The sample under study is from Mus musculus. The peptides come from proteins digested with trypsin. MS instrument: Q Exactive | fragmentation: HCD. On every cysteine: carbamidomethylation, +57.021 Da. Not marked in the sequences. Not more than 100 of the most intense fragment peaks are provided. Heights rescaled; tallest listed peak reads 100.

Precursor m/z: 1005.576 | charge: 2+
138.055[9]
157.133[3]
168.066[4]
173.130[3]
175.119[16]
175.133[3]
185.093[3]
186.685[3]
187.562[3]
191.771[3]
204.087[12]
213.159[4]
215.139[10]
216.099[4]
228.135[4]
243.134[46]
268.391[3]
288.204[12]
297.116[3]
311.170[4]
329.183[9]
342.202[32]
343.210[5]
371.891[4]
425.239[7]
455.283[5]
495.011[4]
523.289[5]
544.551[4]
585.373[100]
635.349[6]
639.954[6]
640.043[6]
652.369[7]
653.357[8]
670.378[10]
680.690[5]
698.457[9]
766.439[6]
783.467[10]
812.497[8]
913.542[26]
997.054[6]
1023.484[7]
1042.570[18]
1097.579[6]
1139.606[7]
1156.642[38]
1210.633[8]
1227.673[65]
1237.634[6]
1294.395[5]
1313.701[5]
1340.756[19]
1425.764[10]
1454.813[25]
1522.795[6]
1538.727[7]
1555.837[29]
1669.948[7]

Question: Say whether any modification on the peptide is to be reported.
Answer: No reportable modification.

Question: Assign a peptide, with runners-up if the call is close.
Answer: LEVLTNLANETNIPTVLR - 99%

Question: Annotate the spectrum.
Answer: {"585.37": "y5", "1227.67": "y11", "243.13": "b2", "1156.64": "y10", "342.20": "b3", "1555.84": "y14", "913.54": "y8", "1454.81": "y13", "1340.76": "y12", "1042.57": "y9", "175.12": "y1", "288.20": "y2", "1425.76": "b13", "783.47": "b7", "215.14": "a2", "670.38": "b6", "698.46": "y6", "329.18": "internal LTN", "1210.63": "y11-NH3", "653.36": "b6-NH3", "812.50": "y7", "1139.61": "y10-NH3", "652.37": "b6-H2O", "1097.58": "b10", "997.05": "prec-NH3++", "1522.80": "b14", "766.44": "b7-NH3", "455.28": "b4", "311.17": "internal LTN-H2O", "228.14": "internal NL", "213.16": "internal VL", "216.10": "internal TN"}